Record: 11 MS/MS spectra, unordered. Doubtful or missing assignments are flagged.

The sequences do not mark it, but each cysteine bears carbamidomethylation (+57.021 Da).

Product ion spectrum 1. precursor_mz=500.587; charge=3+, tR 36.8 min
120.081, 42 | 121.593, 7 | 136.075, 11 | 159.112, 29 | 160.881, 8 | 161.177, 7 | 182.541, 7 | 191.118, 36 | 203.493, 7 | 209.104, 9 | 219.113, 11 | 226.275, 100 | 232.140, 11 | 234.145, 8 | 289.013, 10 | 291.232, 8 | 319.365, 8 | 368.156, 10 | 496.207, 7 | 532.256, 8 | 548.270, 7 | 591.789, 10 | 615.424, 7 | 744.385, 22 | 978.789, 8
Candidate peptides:
  AFVTEHAPVNAESK 90%
Cleavages seen: 5 of 13
Protein: Fe-hydrogenase assembly protein (HydG, Q6PSL4)
Protein's organism: Chlamydomonas reinhardtii
Interpreted peaks:
y2+ +SK: 234.145
y7+: 744.385
y11++: 591.789
b2+ +AF: 219.113
b5+ +VTE: 548.270
y4-NH3++: 209.104
y10-H2O++: 532.256
a2+: 191.118
int TEH: 368.156
F immonium: 120.081

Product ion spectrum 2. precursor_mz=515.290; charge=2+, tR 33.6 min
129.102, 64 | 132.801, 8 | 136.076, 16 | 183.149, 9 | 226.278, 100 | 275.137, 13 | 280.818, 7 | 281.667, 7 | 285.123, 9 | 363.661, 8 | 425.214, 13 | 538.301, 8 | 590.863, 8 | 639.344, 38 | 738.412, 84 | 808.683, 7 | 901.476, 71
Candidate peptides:
  KYVTIYSR 99%
Cleavages seen: 5 of 7
Protein: 40S ribosomal protein S6 (CHLRE_09g400650v5, A8J1G8)
Protein's organism: Chlamydomonas reinhardtii
Interpreted peaks:
y3+ +YSR: 425.214
y4+ +I: 538.301
y5+ +T: 639.344
y6+ +V: 738.412
y7+ +Y: 901.476
b2-NH3+: 275.137
Y immonium: 136.076

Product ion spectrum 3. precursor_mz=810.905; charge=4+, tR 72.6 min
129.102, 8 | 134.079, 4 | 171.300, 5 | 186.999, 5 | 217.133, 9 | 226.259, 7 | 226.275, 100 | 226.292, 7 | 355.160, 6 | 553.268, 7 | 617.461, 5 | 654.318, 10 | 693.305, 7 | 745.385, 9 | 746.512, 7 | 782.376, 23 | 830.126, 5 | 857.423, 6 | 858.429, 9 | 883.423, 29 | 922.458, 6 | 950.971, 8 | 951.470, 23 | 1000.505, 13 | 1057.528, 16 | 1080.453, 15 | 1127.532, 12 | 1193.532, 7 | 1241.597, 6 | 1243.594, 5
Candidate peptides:
  KLEIDEEPGRPGPAPEGAGVNPFTGATYSQR 90%
Cleavages seen: 11 of 30
Protein: RNA helicase (CHLRE_03g182950v5, A0A2K3DXU4)
Protein's organism: Chlamydomonas reinhardtii
Interpreted peaks:
y4+: 553.268
y5+ +T: 654.318
y7+ +GA: 782.376
y8+ +T: 883.423
y11+ +NPF: 1241.597
b7+: 857.423
b14++: 745.385
b16++ +PE: 858.429
b18++ +GA: 922.458
b19++ +G: 950.971
b20++ +V: 1000.505
b21++ +N: 1057.528
int APEG: 355.160

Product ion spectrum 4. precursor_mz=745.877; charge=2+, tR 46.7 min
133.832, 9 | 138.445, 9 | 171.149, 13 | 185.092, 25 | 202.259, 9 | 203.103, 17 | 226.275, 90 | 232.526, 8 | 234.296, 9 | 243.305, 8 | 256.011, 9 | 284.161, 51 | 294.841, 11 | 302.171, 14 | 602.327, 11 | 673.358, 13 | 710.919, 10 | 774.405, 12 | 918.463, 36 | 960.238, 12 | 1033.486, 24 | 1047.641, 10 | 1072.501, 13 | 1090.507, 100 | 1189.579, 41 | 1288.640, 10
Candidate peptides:
  TTVVGDGSTAADVAAR 99%
Cleavages seen: 8 of 15
Interpreted peaks:
y6+: 602.327
y7+ +A: 673.358
y8+ +T: 774.405
y10+ +GS: 918.463
y11+ +D: 1033.486
y12+ +G: 1090.507
y13+ +V: 1189.579
y14+ +V: 1288.640
b2+ +TT: 203.103
b3+ +V: 302.171
y12-H2O+: 1072.501
b2-H2O+: 185.092
b3-H2O+: 284.161

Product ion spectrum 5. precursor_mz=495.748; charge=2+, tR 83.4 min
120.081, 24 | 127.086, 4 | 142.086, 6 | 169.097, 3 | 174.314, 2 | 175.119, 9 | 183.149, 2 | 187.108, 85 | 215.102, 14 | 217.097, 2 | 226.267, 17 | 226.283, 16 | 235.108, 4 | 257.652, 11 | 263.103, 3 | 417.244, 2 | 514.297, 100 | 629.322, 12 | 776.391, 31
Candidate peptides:
  DVFDPLER 99%
Cleavages seen: 5 of 7
Protein: Uncharacterized protein (CHLRE_11g468050v5, A0A2K3D836)
Protein's organism: Chlamydomonas reinhardtii
Interpreted peaks:
y1+ +R: 175.119
y3+ +LE: 417.244
y4+ +P: 514.297
y4++: 257.652
y5+ +D: 629.322
y6+ +F: 776.391
b2+ +DV: 215.102
a2+: 187.108
int FD-CO: 235.108
int FD: 263.103
F immonium: 120.081

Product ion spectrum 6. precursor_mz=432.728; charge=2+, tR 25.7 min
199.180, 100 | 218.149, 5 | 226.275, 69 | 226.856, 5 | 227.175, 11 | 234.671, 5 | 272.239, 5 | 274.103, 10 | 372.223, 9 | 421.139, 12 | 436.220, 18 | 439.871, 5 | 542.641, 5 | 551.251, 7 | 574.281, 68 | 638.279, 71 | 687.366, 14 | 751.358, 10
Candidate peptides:
  LISDAM(+15.99)AK 99%
Cleavages seen: 5 of 7
Interpreted peaks:
y2+ +AK: 218.149
y4+ +AM(+15.99): 436.220
y5+ +D: 551.251
y6+ +S: 638.279
y7+ +I: 751.358
b2+ +LI: 227.175
y4-CH4SO+: 372.223
y6-CH4SO+: 574.281
y7-CH4SO+: 687.366
a2+: 199.180
int SDA: 274.103
int SDAM(+15.99): 421.139

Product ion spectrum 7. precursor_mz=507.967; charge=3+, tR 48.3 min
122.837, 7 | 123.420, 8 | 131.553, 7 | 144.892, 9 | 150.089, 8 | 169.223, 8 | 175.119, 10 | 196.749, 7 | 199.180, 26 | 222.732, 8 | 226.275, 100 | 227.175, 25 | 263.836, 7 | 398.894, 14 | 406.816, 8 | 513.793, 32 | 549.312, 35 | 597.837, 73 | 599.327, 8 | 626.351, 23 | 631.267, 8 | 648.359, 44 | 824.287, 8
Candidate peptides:
  LLTPAASLRPGAAQR 90%
Cleavages seen: 6 of 14
Protein: glutamate synthase (NADH) (CHLRE_13g592200v5, A0A2K3D151)
Protein's organism: Chlamydomonas reinhardtii
Interpreted peaks:
y1+ +R: 175.119
y6+: 599.327
y10++: 513.793
y11++ +A: 549.312
y12++ +P: 597.837
y12+++: 398.894
y13++ +T: 648.359
b2+ +LL: 227.175
a2+: 199.180

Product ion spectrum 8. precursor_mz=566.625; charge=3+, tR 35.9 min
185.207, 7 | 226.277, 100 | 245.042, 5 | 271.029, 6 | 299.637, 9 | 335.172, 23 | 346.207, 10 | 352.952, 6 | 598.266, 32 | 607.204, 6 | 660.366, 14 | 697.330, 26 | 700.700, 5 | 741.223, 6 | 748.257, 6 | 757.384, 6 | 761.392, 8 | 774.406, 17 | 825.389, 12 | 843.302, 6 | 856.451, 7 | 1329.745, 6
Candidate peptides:
  AHLM(+15.99)EVQVNGGTVAQK 90%
Cleavages seen: 6 of 15
Interpreted peaks:
y3+ +AQK: 346.207
y7+: 660.366
y8+ +N: 774.406
b5+: 598.266
b5++: 299.637
b6+ +V: 697.330
b7+ +Q: 825.389
y8-NH3+: 757.384
y9-NH3+: 856.451
b7-CH4SO+: 761.392

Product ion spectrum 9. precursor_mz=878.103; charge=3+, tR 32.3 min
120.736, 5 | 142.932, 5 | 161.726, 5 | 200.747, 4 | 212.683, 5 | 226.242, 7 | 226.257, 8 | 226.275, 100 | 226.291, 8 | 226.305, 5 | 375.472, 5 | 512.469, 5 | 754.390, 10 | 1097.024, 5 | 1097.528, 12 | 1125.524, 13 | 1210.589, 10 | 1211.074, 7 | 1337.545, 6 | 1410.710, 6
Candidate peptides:
  GRPEGAAPSSGSAPPPASGGGGAYRPPAR 60%
Interpreted peaks:
y15+: 1410.710
y16++ +P: 754.390
b13+: 1125.524
b25++: 1097.024
a13+: 1097.528

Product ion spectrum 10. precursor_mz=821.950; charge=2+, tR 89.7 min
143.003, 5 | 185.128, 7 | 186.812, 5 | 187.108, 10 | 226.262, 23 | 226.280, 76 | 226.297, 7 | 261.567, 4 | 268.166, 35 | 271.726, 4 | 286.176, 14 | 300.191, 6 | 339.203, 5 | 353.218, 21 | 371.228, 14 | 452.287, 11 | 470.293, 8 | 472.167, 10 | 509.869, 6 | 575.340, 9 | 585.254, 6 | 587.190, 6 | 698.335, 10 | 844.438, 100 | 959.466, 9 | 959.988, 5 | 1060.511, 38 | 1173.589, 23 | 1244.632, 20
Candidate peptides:
  VSVLAITDPGDSDIIK 99%
Cleavages seen: 8 of 15
Protein: Ribosomal protein eL8/eL30/eS12/Gadd45 domain-containing protein (CHLRE_10g420750v5, A8ICT1)
Protein's organism: Chlamydomonas reinhardtii
Interpreted peaks:
y5+: 575.340
y8+ +PGD: 844.438
y9+ +D: 959.466
y10+ +T: 1060.511
y11+ +I: 1173.589
y12+ +A: 1244.632
b2+ +VS: 187.108
b3+ +V: 286.176
b5+ +LA: 470.293
b3-H2O+: 268.166
b5-H2O+: 452.287
int LA: 185.128
int SVL: 300.191
int SVLA: 371.228
int PGDSD: 472.167
int PGDSDI: 585.254

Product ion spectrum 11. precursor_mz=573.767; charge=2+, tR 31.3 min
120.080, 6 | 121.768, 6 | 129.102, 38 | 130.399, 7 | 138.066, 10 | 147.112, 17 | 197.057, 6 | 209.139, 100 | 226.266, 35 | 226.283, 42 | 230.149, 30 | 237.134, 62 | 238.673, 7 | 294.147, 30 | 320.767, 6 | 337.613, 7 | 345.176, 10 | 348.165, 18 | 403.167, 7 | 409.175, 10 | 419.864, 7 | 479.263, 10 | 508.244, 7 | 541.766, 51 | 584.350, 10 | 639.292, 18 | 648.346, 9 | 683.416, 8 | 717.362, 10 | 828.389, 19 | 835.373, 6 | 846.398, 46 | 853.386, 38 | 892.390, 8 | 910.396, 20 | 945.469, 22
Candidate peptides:
  HVELCVDM(+15.99)K 99%
Cleavages seen: 6 of 8
Protein: Eukaryotic translation initiation factor 3 subunit A (CHLRE_13g564250v5, A0A2K3CZ51)
Protein's organism: Chlamydomonas reinhardtii
Interpreted peaks:
y1+ +K: 147.112
y2+ +M(+15.99): 294.147
y3+ +D: 409.175
y4+ +V: 508.244
y7+ +ELC: 910.396
b2+ +HV: 237.134
b4+ +EL: 479.263
b5+ +C: 639.292
b7+ +VD: 853.386
y1-H2O+: 129.102
y2-CH4SO+: 230.149
y3-CH4SO+: 345.176
y6-CH4SO+: 717.362
y7-CH4SO+: 846.398
y7-H2O+: 892.390
y8-CH4SO+: 945.469
b3-H2O+: 348.165
b7-H2O+: 835.373
a2+: 209.139
p-CH4SO++: 541.766
int ELC: 403.167

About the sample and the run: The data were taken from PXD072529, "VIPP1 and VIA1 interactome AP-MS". Species listed for the study: Synechocystis sp. PCC 6803 and Chlamydomonas reinhardtii. Sample details: extract: co-immunoprecipitation eluate, in-gel trypsin digest. Digestion enzyme: trypsin. Fragmentation was done with HCD.